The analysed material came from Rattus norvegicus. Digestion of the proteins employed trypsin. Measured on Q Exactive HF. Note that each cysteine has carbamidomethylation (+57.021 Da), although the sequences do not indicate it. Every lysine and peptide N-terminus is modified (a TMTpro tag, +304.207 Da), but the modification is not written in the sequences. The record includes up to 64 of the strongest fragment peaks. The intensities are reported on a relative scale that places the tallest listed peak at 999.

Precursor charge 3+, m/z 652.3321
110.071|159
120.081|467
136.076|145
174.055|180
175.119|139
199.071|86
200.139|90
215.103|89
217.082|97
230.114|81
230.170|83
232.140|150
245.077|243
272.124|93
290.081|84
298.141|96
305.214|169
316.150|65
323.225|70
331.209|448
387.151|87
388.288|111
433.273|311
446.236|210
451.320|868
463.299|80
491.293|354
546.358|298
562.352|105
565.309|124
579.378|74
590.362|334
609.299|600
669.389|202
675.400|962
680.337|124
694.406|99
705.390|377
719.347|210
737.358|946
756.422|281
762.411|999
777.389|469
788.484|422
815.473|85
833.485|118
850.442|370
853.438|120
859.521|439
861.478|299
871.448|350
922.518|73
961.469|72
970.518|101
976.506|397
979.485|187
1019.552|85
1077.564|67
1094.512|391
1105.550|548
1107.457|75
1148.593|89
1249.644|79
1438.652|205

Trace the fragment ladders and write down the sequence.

Converting the precursor at m/z 652.3321 (3+) to neutral mass gives 1953.974 Da.

Reading the y ions from the C-terminus, with water plus a proton (19.018) as the start:
y1 175.119: +156.101 = R
y2 232.140: +57.021 = G
y3 331.209: +99.069 = V
y4 446.236: +115.027 = D
y5 609.299: +163.063 = Y
y6 737.358: +128.059 = Q
y7 850.442: +113.084 = L/I
y8 979.485: +129.043 = E
y9 1094.512: +115.027 = D
The last y ion falls 860.47 short of MH+, which corresponds to a gap of unknown composition

b ladder from the N-terminus, baseline proton = 1.007:
b1 491.293: +490.286 = W with the terminal +304.21
b2 590.362: +99.069 = V
b3 705.390: +115.028 = D
b4 762.411: +57.021 = G
b5 861.478: +99.067 = V
b6 976.506: +115.028 = D
b7 1105.550: +129.044 = E

We match the spectrum to WVDGVDEIQYDVGR, calculated mass 1953.976 Da. These steps cannot tell L from I.

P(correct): 0.99
Labelled peaks:
136.076	immonium Y
175.119	y1
215.103	VD internal
217.082	DE-28 internal
232.140	y2
245.077	DE internal
272.124	VDG internal
305.214	intact tag
331.209	y3
387.151	DGVD internal
446.236	y4
463.299	a1
491.293	b1
590.362	b2
609.299	y5
705.390	b3
719.347	y6-18
737.358	y6
762.411	b4
833.485	a5
850.442	y7
861.478	b5
961.469	y8-18
976.506	b6
979.485	y8
1094.512	y9
1105.550	b7